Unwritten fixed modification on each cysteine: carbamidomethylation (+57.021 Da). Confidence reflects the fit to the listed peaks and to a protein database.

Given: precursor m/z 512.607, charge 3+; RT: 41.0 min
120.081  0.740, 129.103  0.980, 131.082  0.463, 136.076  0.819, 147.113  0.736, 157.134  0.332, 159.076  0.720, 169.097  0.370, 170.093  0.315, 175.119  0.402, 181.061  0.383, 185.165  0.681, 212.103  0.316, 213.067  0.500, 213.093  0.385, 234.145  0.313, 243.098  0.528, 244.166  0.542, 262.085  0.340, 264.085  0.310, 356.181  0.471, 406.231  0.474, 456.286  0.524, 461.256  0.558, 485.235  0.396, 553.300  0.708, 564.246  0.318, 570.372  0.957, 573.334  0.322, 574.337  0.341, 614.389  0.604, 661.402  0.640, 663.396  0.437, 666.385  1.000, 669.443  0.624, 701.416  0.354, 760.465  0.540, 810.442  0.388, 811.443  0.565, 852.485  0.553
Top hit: ASASPAAQSVLFTASK, probability 0.99
Modified residues: none
Elemental formula: C67H110N18O23
Theoretical neutral mass: 1534.7991 Da
Backbone bonds with an ion: 8 of 15
Species: Danio rerio
Fragment ions: 666.385 [y6] | 129.103 [y1-H2O] | 120.081 [imm. F] | 147.113 [y1] | 159.076 [b2] | 553.300 [y5] | 852.485 [y8] | 406.231 [y4] | 131.082 [a2] | 485.235 [b6] | 212.103 [b3-H2O] | 234.145 [y2]

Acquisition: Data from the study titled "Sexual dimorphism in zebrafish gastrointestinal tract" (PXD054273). Source species: Danio rerio. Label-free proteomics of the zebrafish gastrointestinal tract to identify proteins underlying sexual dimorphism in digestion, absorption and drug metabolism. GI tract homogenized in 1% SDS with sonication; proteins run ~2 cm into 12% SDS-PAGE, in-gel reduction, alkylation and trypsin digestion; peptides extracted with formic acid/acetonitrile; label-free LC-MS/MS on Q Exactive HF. Conditions of this sample: material: gastrointestinal tract. The sample was digested using trypsin. Instrument: Q Exactive HF; fragmentation: HCD.